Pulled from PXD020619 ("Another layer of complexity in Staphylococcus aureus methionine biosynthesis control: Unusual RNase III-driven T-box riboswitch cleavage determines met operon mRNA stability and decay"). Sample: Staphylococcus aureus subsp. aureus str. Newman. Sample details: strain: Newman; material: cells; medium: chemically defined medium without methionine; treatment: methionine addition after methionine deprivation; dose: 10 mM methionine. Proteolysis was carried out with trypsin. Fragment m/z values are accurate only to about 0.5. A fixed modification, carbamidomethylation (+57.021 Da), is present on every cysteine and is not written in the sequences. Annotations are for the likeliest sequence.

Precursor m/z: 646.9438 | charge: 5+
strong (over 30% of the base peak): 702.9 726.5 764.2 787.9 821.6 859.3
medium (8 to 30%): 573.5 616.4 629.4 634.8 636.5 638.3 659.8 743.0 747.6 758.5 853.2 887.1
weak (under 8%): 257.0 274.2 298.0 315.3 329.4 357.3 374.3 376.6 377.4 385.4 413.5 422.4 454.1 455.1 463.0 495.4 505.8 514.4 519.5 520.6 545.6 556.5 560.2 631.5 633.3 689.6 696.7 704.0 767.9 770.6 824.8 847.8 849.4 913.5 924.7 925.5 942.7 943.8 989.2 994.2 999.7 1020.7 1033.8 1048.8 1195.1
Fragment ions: 495.4 y8++ | 767.9 y13++ | 659.8 y17+++ | 726.5 y19+++ | 764.2 y20+++ | 787.9 y21+++ | 556.5 b5 | 770.6 b7 | 942.7 b9 | 913.5 b17++ | 629.4 y5-NH3 or a6 | 853.2 y23-H2O+++ or y23-NH3+++ | 943.8 b9 iso1
Shortlist: {"VKTNLTLTAIAEAEKIEATDEDIDKELEK": "very high"}
Mods: none | Elemental formula: C139H236N34O53 | Monoisotopic mass: 3229.6817 Da | Cleavages seen: 9 of 28 | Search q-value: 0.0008 | Residues whose order the peaks leave open: V1-L5, T6-L7, A11-E12, A13-I16, A18-E21, D22-K29